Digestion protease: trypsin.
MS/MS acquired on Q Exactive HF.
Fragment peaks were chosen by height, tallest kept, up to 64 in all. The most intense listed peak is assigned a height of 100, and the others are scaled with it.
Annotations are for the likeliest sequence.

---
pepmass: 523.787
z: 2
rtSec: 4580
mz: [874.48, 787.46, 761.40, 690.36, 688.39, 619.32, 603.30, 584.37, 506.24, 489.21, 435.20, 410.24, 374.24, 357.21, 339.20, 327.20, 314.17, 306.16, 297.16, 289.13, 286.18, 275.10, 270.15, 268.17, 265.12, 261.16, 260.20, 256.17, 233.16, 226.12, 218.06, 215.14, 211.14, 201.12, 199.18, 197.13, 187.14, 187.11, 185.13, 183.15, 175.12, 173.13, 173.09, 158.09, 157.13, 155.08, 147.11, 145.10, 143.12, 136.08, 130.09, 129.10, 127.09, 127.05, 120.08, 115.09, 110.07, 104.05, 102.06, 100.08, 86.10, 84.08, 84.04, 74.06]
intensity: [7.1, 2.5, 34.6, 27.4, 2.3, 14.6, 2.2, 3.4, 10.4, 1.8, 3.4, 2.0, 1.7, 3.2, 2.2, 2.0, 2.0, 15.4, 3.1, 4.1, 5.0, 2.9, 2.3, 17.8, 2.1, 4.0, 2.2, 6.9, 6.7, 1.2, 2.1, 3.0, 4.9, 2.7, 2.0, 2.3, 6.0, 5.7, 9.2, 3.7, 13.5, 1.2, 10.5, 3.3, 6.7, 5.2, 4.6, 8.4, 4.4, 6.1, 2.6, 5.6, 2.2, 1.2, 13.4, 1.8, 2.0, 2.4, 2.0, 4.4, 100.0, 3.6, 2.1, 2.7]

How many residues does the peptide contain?
10 residues.

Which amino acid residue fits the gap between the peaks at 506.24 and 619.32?
The gap amounts to 113.08; the matching residue is leucine or isoleucine (L/I) at residue mass 113.08.

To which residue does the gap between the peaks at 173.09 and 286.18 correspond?
The gap comes to 113.09. The residue that fits is leucine or isoleucine (L/I), residue mass 113.08.

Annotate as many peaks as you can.
y1 +R (175.12), y2 +M (306.16), y3 +E (435.20), y4 +A (506.24), y5 +L (619.32), y6 +A (690.36), y7 +A (761.40), y8 +I (874.48), b2 +AT (173.09), b3 +I (286.18), b4 +A (357.21), y1-NH3 (158.09), y2-NH3 (289.13), y4-NH3 (489.21), b2-H2O (155.08), b3-H2O (268.17), b4-H2O (339.20), b5-H2O (410.24), a2 (145.10), internal IA-CO (157.13), internal IA (185.13), internal TI-CO (187.14), internal TI-H2O (197.13), internal TI (215.14), internal IAA (256.17), internal LAE (314.17), internal AALA (327.20), T immonium (74.06), E-H2O immonium (84.04), L/I immonium (86.10), E immonium (102.06), M immonium (104.05)

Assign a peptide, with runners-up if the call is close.
ATIAALAEMR (prob. 99%)

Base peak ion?
It is L/I immonium at m/z 86.10: the immonium ion of leucine or isoleucine.